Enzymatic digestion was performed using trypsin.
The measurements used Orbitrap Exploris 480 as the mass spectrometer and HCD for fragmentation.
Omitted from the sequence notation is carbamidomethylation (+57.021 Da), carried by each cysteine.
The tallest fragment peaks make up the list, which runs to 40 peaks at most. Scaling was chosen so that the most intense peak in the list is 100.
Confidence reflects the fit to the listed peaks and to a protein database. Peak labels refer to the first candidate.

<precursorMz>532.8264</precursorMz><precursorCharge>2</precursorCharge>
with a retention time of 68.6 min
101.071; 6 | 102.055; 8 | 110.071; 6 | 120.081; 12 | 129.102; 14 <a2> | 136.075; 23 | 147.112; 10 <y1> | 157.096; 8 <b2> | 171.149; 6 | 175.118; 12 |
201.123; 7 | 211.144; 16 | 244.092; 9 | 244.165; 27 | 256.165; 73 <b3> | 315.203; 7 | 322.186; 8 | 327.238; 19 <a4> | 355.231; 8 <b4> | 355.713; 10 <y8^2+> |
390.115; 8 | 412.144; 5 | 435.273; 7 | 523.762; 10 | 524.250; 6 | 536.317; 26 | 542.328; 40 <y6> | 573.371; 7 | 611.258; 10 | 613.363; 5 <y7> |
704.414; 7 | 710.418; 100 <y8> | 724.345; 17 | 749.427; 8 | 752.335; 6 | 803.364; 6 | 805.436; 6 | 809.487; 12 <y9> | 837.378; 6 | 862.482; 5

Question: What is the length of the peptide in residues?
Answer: Its length is 12 residues.

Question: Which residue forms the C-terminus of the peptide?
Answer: Lysine (K).

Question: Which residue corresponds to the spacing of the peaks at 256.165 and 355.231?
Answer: They sit 99.066 apart, and that matches valine (V) (residue mass 99.068).

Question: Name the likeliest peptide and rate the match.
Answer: VGVVPAPGIAGK, firm

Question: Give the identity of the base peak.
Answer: For m/z 710.418, the assignment is y8: the last 8 residues (PAPGIAGK), charge 1+.